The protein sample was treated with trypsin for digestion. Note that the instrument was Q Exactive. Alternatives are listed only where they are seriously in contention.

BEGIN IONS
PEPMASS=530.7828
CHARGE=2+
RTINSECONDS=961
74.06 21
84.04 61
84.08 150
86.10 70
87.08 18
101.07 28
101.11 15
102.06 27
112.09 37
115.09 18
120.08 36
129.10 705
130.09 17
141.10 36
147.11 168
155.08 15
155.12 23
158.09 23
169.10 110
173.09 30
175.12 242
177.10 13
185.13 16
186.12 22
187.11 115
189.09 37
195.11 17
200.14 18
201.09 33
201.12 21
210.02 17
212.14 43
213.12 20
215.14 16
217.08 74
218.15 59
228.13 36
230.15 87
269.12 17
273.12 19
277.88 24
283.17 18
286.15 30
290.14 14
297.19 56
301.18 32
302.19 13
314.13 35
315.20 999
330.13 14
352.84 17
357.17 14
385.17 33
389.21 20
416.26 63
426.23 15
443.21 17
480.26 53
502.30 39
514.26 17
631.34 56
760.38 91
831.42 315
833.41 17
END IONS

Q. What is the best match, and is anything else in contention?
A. TKAEELVDR - 99%

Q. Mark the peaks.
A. y1 (175.12); y2 (290.14); y3 (389.21); y4 (502.30); y5 (631.34); y6 (760.38); y7 (831.42); y8 2+ (480.26); b2 (230.15); b3 (301.18); y1-NH3 (158.09); y2-NH3 (273.12); b2-H2O (212.14); b2-NH3 (213.12); b3-H2O (283.17); a1 (74.06); AEE internal (330.13); AEEL internal (443.21); immonium E-H2O (84.04); immonium K-NH3 (84.08); immonium L/I (86.10); immonium K (101.11); immonium E (102.06); immonium R-NH3 (112.09)

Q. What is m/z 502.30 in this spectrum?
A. The signal at m/z 502.30 is annotated y4: the last 4 residues (LVDR), charge 1+.